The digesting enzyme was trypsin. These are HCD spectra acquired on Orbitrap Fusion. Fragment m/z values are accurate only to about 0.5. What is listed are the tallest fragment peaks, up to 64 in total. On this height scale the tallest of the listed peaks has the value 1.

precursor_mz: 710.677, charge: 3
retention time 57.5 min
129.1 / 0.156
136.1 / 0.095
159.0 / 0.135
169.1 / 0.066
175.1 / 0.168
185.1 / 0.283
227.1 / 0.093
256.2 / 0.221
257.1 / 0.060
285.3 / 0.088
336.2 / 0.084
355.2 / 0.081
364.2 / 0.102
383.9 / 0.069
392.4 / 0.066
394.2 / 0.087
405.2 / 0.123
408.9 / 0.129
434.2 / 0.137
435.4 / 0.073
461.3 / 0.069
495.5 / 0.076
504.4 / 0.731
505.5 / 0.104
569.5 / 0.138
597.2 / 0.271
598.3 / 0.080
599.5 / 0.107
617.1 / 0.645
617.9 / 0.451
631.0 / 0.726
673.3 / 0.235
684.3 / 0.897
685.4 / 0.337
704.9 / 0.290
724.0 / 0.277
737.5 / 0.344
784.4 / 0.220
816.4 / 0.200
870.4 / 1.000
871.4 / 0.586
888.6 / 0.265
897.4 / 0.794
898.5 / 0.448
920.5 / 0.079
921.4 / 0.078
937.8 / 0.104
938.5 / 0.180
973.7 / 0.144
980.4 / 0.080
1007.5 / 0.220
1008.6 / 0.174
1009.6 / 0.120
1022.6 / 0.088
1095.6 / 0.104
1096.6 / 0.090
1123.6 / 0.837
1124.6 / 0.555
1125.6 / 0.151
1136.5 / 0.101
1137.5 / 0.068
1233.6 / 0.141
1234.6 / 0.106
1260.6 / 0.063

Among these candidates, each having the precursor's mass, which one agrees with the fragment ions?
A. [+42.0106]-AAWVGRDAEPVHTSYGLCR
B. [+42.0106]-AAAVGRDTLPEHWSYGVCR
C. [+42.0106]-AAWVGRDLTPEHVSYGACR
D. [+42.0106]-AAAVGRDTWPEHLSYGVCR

The answer is B.

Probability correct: 99%
Identified fragments:
ion	m/z
y(1)	175.1
y(4)	434.2
y(5)	597.2
y(6)	684.3
y(7)	870.4
y(8)	1007.5
y(8)²⁺	504.4
y(9)	1136.5
y(10)	1233.6
y(10)²⁺	617.1
y(15)²⁺	888.6
y(16)²⁺	937.8
y(17)²⁺	973.7
b(2)	185.1
b(3)	256.2
b(4)	355.2
b(8)	784.4
b(9)	897.4
b(11)	1123.6
b(12)	1260.6
b(12)²⁺	631.0
b(13)²⁺	724.0
b(5)-H2O	394.2
precursor-H2O³⁺	704.9
immonium Y	136.1
immonium W	159.0
y(5)+i	598.3
y(6)+i	685.4
y(7)+i	871.4
b(9)+i	898.5
y(8)+i	1008.6
b(11)+i	1124.6
y(9)+i	1137.5
y(10)+i	1234.6